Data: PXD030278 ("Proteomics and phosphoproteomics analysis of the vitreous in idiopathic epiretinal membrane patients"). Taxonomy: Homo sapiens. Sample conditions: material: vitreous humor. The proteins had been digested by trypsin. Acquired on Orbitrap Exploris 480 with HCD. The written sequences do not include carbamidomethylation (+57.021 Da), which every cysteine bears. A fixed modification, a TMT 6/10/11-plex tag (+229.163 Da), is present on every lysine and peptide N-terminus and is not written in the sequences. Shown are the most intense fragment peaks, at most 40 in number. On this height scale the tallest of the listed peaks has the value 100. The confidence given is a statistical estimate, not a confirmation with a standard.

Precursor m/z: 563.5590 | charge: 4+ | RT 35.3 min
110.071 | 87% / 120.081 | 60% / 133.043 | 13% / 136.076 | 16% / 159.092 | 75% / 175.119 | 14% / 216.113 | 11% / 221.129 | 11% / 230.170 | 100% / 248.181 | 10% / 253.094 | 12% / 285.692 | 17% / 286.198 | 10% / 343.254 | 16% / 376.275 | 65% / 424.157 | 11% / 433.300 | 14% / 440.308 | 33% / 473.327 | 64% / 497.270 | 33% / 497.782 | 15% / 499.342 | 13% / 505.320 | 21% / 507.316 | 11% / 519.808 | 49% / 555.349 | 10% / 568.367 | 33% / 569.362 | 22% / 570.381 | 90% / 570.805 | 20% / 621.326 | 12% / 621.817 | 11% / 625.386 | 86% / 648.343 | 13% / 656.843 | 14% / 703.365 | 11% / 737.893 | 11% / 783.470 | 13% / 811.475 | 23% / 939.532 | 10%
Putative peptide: PLQGWQATFGGGDHPPK
Confidence: good
Also possible: none
Modified residues: only the fixed ones; Elemental formula: C98[13C]8H157N25[15N]2O27; Monoisotopic mass: 2250.1951 Da; Error: +5.2 ppm; Intensity explained: 74%; Backbone bonds with an ion: 11 of 16; Specificity: one end was not made by the enzyme; Residues whose order the peaks leave open: P1-L2, G10-H14
Annotated peaks:
110.071  imm H
120.081  imm F
159.092  imm W
230.170  cleaved tag
253.094  int(DH)
285.692  y3²⁺
376.275  y1
440.308  b2
473.327  y2
497.270  y8²⁺
568.367  b3
570.381  y3
570.805  y9²⁺
621.326  y10²⁺
625.386  b4
648.343  y11-NH3²⁺
656.843  y11²⁺
783.470  a5
811.475  b5
939.532  b6